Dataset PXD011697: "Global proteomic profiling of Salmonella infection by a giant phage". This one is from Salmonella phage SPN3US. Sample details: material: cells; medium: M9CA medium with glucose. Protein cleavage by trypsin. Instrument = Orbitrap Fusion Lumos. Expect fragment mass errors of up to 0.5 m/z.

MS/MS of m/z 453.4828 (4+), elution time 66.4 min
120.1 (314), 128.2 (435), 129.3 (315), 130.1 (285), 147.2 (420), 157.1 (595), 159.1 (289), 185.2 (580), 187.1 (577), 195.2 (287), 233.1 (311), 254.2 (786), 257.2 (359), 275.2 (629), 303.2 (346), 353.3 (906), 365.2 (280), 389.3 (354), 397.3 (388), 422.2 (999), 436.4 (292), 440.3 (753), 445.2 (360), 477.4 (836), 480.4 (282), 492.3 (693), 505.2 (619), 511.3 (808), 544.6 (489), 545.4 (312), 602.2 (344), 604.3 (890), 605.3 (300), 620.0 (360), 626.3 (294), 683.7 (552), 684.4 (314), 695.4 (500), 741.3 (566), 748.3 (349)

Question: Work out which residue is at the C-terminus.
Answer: Lysine [K].

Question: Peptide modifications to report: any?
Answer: Yes, it bears oxidation on M10.

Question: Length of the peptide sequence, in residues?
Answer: 16 residues long.

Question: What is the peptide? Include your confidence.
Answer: RPVSADDVEM(+15.99)ALNHIK [very high]

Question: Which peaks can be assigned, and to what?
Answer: {"y1": 147.2, "b2": 254.2, "b3": 353.3, "y3": 397.3, "b4": 440.3, "y4 or b5": 511.3, "b6": 626.3, "y6": 695.4, "b7": 741.3}

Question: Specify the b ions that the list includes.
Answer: b2, b3, b4, b6 and b7.